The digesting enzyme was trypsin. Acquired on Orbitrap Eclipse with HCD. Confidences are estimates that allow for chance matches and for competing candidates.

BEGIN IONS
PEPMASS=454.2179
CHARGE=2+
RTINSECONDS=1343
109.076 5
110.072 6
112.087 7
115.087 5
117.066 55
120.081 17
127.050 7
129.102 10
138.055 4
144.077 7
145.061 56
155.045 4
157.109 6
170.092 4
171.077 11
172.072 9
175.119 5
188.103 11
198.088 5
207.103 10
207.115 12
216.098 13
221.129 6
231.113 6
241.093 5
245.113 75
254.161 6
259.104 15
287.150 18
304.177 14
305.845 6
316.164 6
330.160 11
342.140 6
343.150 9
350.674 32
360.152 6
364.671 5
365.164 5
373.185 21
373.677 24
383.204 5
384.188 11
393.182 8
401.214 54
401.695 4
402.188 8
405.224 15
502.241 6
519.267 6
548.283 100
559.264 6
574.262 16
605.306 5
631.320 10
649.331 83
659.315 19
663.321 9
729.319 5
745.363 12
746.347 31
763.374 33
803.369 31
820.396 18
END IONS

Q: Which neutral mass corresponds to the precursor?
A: 906.421 Da, the result of (m/z minus 1.00728) times 2.

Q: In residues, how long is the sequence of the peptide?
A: Residue count: 8.

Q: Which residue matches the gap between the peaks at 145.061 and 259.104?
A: Here the gap is 114.043, a match for asparagine (N) with its residue mass of 114.043.

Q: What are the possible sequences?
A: SGNTFRPE (secure, 99%)

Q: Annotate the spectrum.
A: 548.283: y4 | 649.331: y5 | 245.113: y2 | 145.061: b2 | 117.066: a2 | 401.214: y3 | 763.374: y6 | 746.347: y6-NH3 | 803.369: y7-NH3 | 373.677: y6-NH3++ | 373.185: y6-H2O++ | 820.396: y7 | 120.081: imm. F | 259.104: b3 | 405.224: internal TFR | 304.177: internal FR | 216.098: internal NT | 745.363: y6-H2O | 188.103: internal NT-CO | 384.188: y3-NH3 | 631.320: y5-H2O | 663.321: b6 | 172.072: internal GN | 402.188: y7-NH3++ | 112.087: imm. R-NH3 | 127.050: b2-H2O | 144.077: internal GN-CO | 254.161: internal RP | 360.152: b4 | 342.140: b4-H2O | 519.267: internal NTFR | 316.164: y5-H2O++ | 383.204: y3-H2O | 198.088: internal NT-H2O | 241.093: b3-H2O | 401.695: y7-H2O++

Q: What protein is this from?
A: Immunoglobulin alpha-2 heavy chain (P0DOX2), residues 324 to 331 (other genes whose proteins hold it: 2).

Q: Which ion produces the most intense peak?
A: m/z 548.283 is identified as y4, representing the last 4 residues (FRPE), charge 1+.

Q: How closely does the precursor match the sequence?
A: The error is +1.9 ppm, given a calculated m/z of 454.2170.

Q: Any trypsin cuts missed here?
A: It has none.